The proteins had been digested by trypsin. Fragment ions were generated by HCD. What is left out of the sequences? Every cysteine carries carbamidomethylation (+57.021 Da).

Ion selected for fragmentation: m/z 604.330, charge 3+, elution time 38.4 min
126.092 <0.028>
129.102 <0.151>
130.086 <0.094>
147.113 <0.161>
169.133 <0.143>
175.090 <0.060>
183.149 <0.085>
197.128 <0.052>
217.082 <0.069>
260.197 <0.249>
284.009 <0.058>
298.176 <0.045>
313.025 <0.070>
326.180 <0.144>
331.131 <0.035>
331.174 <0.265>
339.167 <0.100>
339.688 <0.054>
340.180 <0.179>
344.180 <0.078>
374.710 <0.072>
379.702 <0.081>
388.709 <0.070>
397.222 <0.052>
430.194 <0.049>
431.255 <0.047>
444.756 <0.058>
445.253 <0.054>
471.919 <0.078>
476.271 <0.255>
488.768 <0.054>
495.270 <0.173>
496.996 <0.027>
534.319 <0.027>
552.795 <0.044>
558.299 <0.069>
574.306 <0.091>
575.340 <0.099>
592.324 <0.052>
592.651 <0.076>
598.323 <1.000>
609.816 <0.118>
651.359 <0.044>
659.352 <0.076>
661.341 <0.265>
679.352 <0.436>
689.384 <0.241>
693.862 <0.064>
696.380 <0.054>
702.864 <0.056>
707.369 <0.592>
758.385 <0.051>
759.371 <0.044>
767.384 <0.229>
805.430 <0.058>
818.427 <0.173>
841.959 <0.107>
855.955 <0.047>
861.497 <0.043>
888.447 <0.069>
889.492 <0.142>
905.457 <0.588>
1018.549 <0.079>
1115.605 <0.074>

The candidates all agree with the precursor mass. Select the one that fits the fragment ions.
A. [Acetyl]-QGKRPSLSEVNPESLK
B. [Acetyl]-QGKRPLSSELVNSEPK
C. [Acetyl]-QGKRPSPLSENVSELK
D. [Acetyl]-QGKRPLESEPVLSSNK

It's C: [Acetyl]-QGKRPSPLSENVSELK. b and y ion matches: 6 for A, 1 for B, 12 for C and 1 for D.

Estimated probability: 85%
Peaks accounted for:
m/z 129.10: y1-H2O
m/z 130.09: y1-NH3
m/z 147.11: y1
m/z 217.08: SE internal
m/z 260.20: y2
m/z 298.18: SPL internal
m/z 339.17: b3-NH3
m/z 339.69: b6-H2O(2+)
m/z 340.18: b6-NH3(2+)
m/z 388.71: b7-NH3(2+)
m/z 397.22: b7(2+)
m/z 430.19: SENV internal
m/z 444.76: b8-H2O(2+)
m/z 445.25: b8-NH3(2+)
m/z 476.27: y4
m/z 488.77: b9-NH3(2+)
m/z 495.27: b4-NH3
m/z 552.80: b10-H2O(2+)
m/z 558.30: y10(2+)
m/z 575.34: y5
m/z 592.32: b5-NH3
m/z 598.32: p-H2O(3+)
m/z 609.82: b11-H2O(2+)
m/z 659.35: b12-H2O(2+)
m/z 679.35: b6-NH3
m/z 689.38: y6
m/z 696.38: b6
m/z 702.86: b13-H2O(2+)
m/z 767.38: b14-H2O(2+)
m/z 818.43: y7
m/z 889.49: b8-NH3
m/z 905.46: y8
m/z 1018.55: y9
m/z 1115.61: y10